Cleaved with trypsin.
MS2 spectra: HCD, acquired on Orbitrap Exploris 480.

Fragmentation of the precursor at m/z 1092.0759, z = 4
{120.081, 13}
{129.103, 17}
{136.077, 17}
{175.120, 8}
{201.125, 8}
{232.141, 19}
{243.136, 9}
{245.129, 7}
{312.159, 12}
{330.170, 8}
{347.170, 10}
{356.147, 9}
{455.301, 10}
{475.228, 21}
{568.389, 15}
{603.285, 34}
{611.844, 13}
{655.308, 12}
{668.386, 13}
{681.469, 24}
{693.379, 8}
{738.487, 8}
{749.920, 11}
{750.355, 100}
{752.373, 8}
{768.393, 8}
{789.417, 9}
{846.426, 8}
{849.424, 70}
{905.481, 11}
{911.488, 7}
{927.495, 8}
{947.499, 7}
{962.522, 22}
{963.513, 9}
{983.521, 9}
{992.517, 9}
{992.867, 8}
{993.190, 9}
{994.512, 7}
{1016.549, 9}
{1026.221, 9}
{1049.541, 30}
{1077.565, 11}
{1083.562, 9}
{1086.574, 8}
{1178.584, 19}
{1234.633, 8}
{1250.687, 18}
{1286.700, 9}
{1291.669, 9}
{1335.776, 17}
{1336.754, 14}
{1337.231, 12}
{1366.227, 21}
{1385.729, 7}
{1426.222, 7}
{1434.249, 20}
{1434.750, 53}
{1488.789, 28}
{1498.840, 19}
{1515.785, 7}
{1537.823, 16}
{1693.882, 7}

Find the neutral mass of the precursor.
4364.274 Da, obtained as 4 × (m/z − 1.00728).

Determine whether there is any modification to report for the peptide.
The answer is no.

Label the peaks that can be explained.
y1 +R (175.120) | y2 +G (232.141) | y3 +D (347.170) | y4 +Q (475.228) | y5 +Q (603.285) | y6 +F (750.355) | y7 +V (849.424) | y8 +L (962.522) | y9 +S (1049.541) | y10 +E (1178.584) | y11 +L (1291.669) | y13 +FV (1537.823) | y24^2 (1385.729) | y25^2 +P (1434.249) | y26^2 +Y (1515.785) | y28^3 +NI (1086.574) | y29^2 +E (1693.882) | b4 (455.301) | b5 +I (568.389) | b6 +I (681.469) | b7 +G (738.487) | b12^2 (611.844) | b13 +I (1335.776) | b13^2 (668.386) | b14 +Y (1498.840) | b14^2 (749.920) | b17^2 +PEE (927.495) | b25^2 (1366.227) | b27^3 +PF (992.517) | internal SL (201.125) | internal LE (243.136) | internal PF (245.129) | internal LES-H2O (312.159) | internal LES (330.170) | internal PEE (356.147) | imm. F (120.081) | imm. Y (136.077) | y25^2+i (1434.750)

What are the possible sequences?
LKNVIIGPSGENIYPEEVEAIIHQSPFVLESLVFQQDGR - near certain, 99%

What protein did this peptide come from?
AMP-binding enzyme family protein (DVU_3119, Q726I8, Nitratidesulfovibrio vulgaris), residues 451 to 489.

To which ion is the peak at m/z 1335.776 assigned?
The peak at m/z 1335.776 is assigned to b13, which represents the first 13 residues (LKNVIIGPSGENI), charge 1+.